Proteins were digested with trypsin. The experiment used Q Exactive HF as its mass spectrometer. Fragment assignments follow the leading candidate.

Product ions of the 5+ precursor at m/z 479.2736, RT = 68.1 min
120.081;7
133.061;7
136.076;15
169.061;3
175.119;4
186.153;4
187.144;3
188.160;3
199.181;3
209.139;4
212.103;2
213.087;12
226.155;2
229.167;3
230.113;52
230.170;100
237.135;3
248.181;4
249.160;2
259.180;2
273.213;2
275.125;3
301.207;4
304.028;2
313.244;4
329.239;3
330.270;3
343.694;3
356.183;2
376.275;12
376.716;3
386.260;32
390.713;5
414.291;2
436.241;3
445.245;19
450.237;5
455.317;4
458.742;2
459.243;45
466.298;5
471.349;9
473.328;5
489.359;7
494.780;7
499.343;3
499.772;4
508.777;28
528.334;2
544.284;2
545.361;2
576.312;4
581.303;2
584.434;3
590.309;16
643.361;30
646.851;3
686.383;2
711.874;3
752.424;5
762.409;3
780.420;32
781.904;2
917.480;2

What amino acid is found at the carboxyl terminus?
It is asparagine (N).

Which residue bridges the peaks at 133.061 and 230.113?
The interval measures 97.052 and matches proline (P), residue mass 97.053.

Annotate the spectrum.
y1 = 133.061, imm Y = 136.076, internal-HV-CO = 209.139, y2-H2O = 212.103, y2-NH3 = 213.087, y2 = 230.113, intact tag = 230.170, internal-HV = 237.135, a1 = 273.213, internal-HH = 275.125, b1 = 301.207, b5(2+) = 390.713, b2 = 414.291, b6-H2O(2+) = 450.237, internal-K(tmt)P = 455.317, b6(2+) = 459.243, internal-LK(tmt) = 471.349, b7-H2O(2+) = 499.772, b7(2+) = 508.777, b3 = 528.334, b8-H2O(2+) = 581.303, internal-LLK(tmt) = 584.434, b8(2+) = 590.309, b4 = 643.361, b9(2+) = 646.851, a5 = 752.424, b5-H2O = 762.409, b5 = 780.420, b6 = 917.480

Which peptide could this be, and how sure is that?
(tmt)-ALNDHHVYLEGTLLK(tmt)PN
Match confidence: almost certain
Next best: -

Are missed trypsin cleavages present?
Missed cleavages: none.